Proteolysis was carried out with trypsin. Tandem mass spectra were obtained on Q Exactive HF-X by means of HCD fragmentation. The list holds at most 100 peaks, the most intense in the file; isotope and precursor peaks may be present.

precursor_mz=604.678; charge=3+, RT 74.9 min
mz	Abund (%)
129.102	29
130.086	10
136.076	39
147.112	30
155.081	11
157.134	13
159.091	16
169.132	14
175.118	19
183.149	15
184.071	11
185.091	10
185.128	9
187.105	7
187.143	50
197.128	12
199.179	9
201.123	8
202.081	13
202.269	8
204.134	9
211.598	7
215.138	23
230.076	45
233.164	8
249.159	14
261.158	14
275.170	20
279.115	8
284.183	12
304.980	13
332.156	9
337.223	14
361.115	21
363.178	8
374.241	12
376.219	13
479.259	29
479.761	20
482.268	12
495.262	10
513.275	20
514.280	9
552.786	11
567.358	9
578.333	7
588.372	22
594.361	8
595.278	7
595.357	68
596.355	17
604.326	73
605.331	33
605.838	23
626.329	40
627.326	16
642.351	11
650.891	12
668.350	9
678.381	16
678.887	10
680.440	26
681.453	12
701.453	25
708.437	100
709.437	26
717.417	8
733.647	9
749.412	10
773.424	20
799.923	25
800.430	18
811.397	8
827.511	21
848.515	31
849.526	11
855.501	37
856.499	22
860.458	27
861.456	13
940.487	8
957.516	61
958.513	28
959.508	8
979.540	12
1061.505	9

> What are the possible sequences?
IRDPILFPSFIHTQK
Estimated probability: 99%

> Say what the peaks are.
129.102	y1-18
130.086	y1-17
147.112	y1
275.170	y2
332.156	internal-FPS
374.241	internal-ILF
376.219	y3
479.259	y8(2+)
479.761	y8(2+) M+1
482.268	b4
495.262	y4-18
513.275	y4
514.280	y4 M+1
552.786	y9(2+)
567.358	a5
578.333	b5-17
595.357	b5
680.440	a6
708.437	b6
709.437	b6 M+1
773.424	y6
827.511	a7
855.501	b7
856.499	b7 M+1
860.458	y7
861.456	y7 M+1
940.487	y8-17
957.516	y8
958.513	y8 M+1
959.508	y8 M+2